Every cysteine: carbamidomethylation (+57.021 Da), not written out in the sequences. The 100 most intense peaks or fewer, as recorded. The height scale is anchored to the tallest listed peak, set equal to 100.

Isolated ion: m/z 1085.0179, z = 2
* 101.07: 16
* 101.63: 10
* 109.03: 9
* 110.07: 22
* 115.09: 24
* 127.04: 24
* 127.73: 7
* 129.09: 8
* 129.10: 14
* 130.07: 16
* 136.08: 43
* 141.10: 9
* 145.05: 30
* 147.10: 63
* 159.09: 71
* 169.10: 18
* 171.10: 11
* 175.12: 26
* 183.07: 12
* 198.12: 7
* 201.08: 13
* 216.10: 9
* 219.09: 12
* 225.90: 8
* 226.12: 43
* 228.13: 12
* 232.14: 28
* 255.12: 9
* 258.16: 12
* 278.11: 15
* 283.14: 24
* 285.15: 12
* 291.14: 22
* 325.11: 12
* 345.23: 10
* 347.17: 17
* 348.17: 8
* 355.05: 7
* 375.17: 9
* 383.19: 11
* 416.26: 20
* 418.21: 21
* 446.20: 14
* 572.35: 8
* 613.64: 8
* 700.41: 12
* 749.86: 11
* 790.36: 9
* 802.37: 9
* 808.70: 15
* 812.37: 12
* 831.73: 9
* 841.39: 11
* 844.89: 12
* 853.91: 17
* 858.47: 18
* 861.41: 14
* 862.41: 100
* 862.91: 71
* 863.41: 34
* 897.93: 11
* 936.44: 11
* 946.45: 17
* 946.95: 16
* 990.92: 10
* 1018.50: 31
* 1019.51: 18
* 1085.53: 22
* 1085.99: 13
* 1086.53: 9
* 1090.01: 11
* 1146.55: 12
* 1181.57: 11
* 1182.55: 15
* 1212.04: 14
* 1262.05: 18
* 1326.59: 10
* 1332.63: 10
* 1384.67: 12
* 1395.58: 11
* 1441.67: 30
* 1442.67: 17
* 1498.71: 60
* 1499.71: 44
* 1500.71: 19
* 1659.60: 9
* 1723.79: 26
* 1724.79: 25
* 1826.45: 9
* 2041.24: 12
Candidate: GGYPAPQGPYYCSAGAGVAIGR
Conf.: very strong
Chemical formula: C96H141N27O29S; Monoisotopic mass: 2168.0109 Da; Error: +4.8 ppm; Explained intensity: 52%; Neutral mass: 2168.021 Da; Order not shown by the fragments: G1-Y3, P6-Q7, P9-Y10, S13-A14, G15-A16, G17-V18
Annotation:
101.07 → imm. Q
136.08 → imm. Y
175.12 → y1
216.10 → int SAG
228.13 → int AGV
232.14 → y2
278.11 → b3
283.14 → int PQG
285.15 → int GAGV
345.23 → y3
347.17 → a4
375.17 → b4
416.26 → y4
418.21 → a5
446.20 → b5
572.35 → y6
700.41 → y8
749.86 → y15++
853.91 → y17-NH3++
858.47 → y10
862.41 → y17++
862.91 → y17++ isotope
863.41 → y17++ 2nd isotope
897.93 → y18++
946.45 → y19++
946.95 → y19++ isotope
1018.50 → y11
1019.51 → y11 isotope
1181.57 → y12
1441.67 → y14
1442.67 → y14 isotope
1498.71 → y15
1499.71 → y15 isotope
1500.71 → y15 2nd isotope
1723.79 → y17
1724.79 → y17 isotope

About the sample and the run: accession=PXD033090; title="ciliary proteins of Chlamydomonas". Organism of origin: Chlamydomonas reinhardtii. Sample details: strain: 21gr (CC-1690, mt+); genotype: wild type; material: cilia. Digestion of the proteins employed trypsin. Instrument and fragmentation method: Q Exactive HF, HCD.